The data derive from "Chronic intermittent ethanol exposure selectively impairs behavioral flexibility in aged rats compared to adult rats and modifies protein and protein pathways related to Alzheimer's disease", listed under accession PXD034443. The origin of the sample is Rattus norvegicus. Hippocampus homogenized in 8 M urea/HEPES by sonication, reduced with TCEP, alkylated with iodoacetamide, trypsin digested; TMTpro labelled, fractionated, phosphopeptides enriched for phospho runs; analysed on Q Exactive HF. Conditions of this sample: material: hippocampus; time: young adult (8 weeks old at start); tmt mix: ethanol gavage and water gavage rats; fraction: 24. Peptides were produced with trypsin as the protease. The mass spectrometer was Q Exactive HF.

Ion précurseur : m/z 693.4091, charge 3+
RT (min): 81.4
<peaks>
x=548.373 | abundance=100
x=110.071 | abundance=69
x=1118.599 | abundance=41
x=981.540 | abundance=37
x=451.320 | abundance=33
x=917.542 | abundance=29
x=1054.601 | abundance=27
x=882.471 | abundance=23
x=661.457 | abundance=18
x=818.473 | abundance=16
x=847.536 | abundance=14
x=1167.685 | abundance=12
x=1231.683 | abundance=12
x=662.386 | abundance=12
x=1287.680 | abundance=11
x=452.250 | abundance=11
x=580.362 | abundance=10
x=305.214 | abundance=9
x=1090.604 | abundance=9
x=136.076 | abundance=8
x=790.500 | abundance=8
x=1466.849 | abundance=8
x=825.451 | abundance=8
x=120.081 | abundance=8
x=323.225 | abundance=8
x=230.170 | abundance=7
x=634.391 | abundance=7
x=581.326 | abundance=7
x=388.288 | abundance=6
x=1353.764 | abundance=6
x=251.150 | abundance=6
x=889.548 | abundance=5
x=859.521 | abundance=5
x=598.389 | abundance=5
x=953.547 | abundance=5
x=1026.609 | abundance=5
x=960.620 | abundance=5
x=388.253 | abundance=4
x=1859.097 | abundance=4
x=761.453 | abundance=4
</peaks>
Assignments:
mz,ion
110.071,imm H
136.076,imm Y
251.150,internal-HL
305.214,tag ion
451.320,y1+
452.250,b1+
548.373,y2+
598.389,b3-CH4SO+
634.391,a3+
661.457,y3+
662.386,b3+
761.453,b4-CH4SO+
818.473,b5-CH4SO+
825.451,b4+
847.536,y4+
882.471,b5+
917.542,b6-CH4SO+
953.547,a6+
960.620,y5+
981.540,b6+
1054.601,b7-CH4SO+
1090.604,a7+
1118.599,b7+
1167.685,b8-CH4SO+
1231.683,b8+
1353.764,b9-CH4SO+
1466.849,b10-CH4SO+
Likeliest peptide: [+304.2071]-M[+15.9949]PLYGVHLWLPK[+304.2071] (confidence 0.99)
Modified residues: a TMTpro tag on the N-terminus, oxidation on M1 and a TMTpro tag on K12 | Molecular formula: C88[13C]14H158N18[15N]4O21S | Precursor error: +0.5 ppm | Matched intensity: 86% | Bonds covered: 10 of 11 | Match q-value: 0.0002 | Order taken from the database: P2-L3